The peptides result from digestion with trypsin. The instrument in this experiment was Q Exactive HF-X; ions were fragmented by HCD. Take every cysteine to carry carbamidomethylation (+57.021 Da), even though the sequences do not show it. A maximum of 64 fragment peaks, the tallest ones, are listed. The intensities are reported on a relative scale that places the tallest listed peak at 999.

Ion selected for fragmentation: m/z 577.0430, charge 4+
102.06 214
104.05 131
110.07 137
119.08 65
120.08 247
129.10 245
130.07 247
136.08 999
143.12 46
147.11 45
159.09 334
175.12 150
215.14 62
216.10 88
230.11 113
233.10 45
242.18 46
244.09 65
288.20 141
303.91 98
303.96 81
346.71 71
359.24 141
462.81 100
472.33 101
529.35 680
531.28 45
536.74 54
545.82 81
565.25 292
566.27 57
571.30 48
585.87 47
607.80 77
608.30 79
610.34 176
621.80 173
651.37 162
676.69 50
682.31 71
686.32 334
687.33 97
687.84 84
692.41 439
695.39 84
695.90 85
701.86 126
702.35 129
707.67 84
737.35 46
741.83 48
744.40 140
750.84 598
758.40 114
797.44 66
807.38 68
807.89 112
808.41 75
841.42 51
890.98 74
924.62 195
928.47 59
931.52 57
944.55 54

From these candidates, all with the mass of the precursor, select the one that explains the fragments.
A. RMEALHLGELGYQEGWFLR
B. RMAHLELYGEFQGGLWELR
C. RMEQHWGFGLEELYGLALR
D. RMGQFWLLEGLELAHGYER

RMEQHWGFGLEELYGLALR, candidate C.

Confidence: secure
Marked peaks: {"102.06": "E immonium", "104.05": "M immonium", "110.07": "H immonium", "120.08": "F immonium", "136.08": "Y immonium", "159.09": "W immonium", "175.12": "y1", "288.20": "y2", "346.71": "y6 2+", "359.24": "y3", "472.33": "y4", "529.35": "y5", "536.74": "b8 2+", "565.25": "b9 2+", "621.80": "b10 2+", "682.31": "b5", "686.32": "b11 2+", "692.41": "y6", "741.83": "b12-H2O 2+", "750.84": "b12 2+", "807.38": "b13 2+"}